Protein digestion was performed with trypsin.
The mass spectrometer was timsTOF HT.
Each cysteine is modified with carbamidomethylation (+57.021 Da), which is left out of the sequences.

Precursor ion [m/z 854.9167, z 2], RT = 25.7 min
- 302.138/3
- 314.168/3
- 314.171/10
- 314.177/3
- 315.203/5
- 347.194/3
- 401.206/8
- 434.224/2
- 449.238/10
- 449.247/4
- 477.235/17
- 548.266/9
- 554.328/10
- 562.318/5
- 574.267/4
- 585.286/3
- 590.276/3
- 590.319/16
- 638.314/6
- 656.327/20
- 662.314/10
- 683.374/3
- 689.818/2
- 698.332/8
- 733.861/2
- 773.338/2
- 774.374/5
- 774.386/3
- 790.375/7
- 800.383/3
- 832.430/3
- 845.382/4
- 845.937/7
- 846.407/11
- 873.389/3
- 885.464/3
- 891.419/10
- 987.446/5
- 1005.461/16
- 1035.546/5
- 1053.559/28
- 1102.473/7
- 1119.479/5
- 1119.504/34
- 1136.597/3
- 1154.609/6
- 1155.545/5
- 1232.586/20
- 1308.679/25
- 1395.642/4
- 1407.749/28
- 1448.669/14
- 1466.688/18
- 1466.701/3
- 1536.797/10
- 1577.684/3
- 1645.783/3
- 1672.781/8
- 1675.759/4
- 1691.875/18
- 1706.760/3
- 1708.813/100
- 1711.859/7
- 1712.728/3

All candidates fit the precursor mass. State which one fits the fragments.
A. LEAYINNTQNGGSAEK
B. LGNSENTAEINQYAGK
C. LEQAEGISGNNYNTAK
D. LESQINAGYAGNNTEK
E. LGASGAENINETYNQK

It's A: LEAYINNTQNGGSAEK. b and y ions matched: 15 for A, 0 for B, 2 for C, 3 for D and 1 for E.

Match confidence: secure, 99%
Labelled peaks: parent (1708.813), y11 (1119.504), y12 (1232.586), y14 (1466.688), b4 (477.235), y10 (1005.461), b5 (590.319), y14-H2O (1448.669), parent-NH3^2+ (846.407), b3 (314.171), y7 (662.314), y9 (891.419), a4 (449.238), y6 (548.266), y13^2+ (698.332), y8 (790.375), y11-NH3 (1102.473), y10-H2O (987.446), y13 (1395.642), y3 (347.194), y8-NH3 (773.338), y13-NH3^2+ (689.818), y4 (434.224)